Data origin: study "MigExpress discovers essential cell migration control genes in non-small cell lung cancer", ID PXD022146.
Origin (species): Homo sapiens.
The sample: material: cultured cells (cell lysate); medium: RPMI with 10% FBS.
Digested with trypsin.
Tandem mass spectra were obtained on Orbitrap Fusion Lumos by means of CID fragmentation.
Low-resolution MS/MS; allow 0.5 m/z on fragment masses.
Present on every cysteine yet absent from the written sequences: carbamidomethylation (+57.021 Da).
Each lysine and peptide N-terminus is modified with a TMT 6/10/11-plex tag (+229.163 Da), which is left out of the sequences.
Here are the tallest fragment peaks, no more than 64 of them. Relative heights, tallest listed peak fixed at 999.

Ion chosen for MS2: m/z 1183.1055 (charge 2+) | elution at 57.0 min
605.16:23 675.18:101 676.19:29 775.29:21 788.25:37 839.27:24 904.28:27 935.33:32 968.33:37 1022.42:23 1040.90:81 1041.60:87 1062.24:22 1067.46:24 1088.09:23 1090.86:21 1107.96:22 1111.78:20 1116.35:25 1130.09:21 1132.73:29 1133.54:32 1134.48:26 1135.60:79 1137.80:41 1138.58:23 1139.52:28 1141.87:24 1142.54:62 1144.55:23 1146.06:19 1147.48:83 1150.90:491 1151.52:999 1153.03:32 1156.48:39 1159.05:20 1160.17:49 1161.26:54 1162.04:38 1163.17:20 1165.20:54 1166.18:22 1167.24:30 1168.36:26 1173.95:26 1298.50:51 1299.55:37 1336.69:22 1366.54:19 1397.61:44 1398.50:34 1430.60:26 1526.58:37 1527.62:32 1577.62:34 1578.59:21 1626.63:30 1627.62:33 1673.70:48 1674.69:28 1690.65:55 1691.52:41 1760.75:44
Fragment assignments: {"y5": 605.16, "y7 +FS": 839.27, "y8 +E": 968.33, "y9 +V": 1067.46, "y12 +SYL": 1430.60, "y13 +F": 1577.62, "y14 +I": 1690.65, "b5": 675.18, "b6 +I": 788.25, "b7 +F": 935.33, "b8 +S": 1022.42, "b10 +YL": 1298.50, "b11 +V": 1397.61, "b12 +E": 1526.58, "b14 +FS": 1760.75, "p-H2O++": 1173.95, "b5 M+1": 676.19, "b10 M+1": 1299.55, "b11 M+1": 1398.50, "b12 M+1": 1527.62, "y13 M+1": 1578.59, "y14 M+1": 1691.52}
Top candidate: SAATDIFSYLVEFSPSM[Oxidation]VR, probability 90%
Mods: oxidation on M17; Precursor mass error: +3.8 ppm; Explained intensity: 22%; Backbone bonds with an ion: 8 of 18; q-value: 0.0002; Protein's organism: Homo sapiens